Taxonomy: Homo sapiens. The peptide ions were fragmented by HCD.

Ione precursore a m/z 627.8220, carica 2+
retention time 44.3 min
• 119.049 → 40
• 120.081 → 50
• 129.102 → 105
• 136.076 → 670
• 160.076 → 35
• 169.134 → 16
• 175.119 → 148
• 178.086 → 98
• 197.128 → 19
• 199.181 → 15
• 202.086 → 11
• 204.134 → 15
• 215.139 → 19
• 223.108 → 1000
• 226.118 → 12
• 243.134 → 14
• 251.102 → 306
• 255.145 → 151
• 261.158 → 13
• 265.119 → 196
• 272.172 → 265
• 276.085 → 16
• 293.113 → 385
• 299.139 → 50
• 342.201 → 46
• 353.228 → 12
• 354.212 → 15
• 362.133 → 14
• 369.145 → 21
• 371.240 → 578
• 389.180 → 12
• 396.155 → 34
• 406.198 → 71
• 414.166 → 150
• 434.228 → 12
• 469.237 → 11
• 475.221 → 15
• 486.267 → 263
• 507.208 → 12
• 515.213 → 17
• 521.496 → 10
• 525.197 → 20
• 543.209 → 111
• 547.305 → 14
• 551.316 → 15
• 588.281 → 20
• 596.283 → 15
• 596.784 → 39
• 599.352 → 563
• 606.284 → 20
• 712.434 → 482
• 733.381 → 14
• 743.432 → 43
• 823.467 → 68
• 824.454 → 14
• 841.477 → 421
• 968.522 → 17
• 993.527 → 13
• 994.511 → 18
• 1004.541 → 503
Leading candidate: SYYEILDVPR
P(correct): 0.99
Other contenders: none in contention
Modifications: none
Formula: C58H87N13O18
Theoretical neutral mass: 1253.6292 Da
Mass error: +0.2 ppm
Bond coverage: 8 of 9
Protein match: DnaJ homolog subfamily B member 2 (DNAJB2, P25686)
Location: 3-12
Observed mass: 1253.629 Da
Order taken from the database: S1-Y2
Interpreted peaks:
• 119.049 → 40 "unknown"
• 120.081 → 50 "unknown"
• 129.102 → 105 "unknown"
• 136.076 → 670 "imm Y"
• 160.076 → 35 "unknown"
• 169.134 → 16 "internal VP-28"
• 175.119 → 148 "y1"
• 178.086 → 98 "unknown"
• 197.128 → 19 "internal VP"
• 199.181 → 15 "unknown"
• 202.086 → 11 "unknown"
• 204.134 → 15 "unknown"
• 215.139 → 19 "internal EI-28"
• 223.108 → 1000 "a2"
• 226.118 → 12 "unknown"
• 243.134 → 14 "internal EI"
• 251.102 → 306 "b2"
• 255.145 → 151 "y2-17"
• 261.158 → 13 "unknown"
• 265.119 → 196 "internal YE-28"
• 272.172 → 265 "y2"
• 276.085 → 16 "unknown"
• 293.113 → 385 "internal YE"
• 299.139 → 50 "unknown"
• 342.201 → 46 "internal ILD"
• 353.228 → 12 "y3-18"
• 354.212 → 15 "y3-17"
• 362.133 → 14 "unknown"
• 369.145 → 21 "unknown"
• 371.240 → 578 "y3"
• 389.180 → 12 "unknown"
• 396.155 → 34 "b3-18"
• 406.198 → 71 "internal YEI"
• 414.166 → 150 "b3"
• 434.228 → 12 "unknown"
• 469.237 → 11 "y4-17"
• 475.221 → 15 "unknown"
• 486.267 → 263 "y4"
• 507.208 → 12 "unknown"
• 515.213 → 17 "a4"
• 521.496 → 10 "unknown"
• 525.197 → 20 "b4-18"
• 543.209 → 111 "b4"
• 547.305 → 14 "unknown"
• 551.316 → 15 "unknown"
• 588.281 → 20 "unknown"
• 596.283 → 15 "unknown"
• 596.784 → 39 "unknown"
• 599.352 → 563 "y5"
• 606.284 → 20 "unknown"
• 712.434 → 482 "y6"
• 733.381 → 14 "unknown"
• 743.432 → 43 "unknown"
• 823.467 → 68 "y7-18"
• 824.454 → 14 "y7-17"
• 841.477 → 421 "y7"
• 968.522 → 17 "unknown"
• 993.527 → 13 "unknown"
• 994.511 → 18 "unknown"
• 1004.541 → 503 "y8"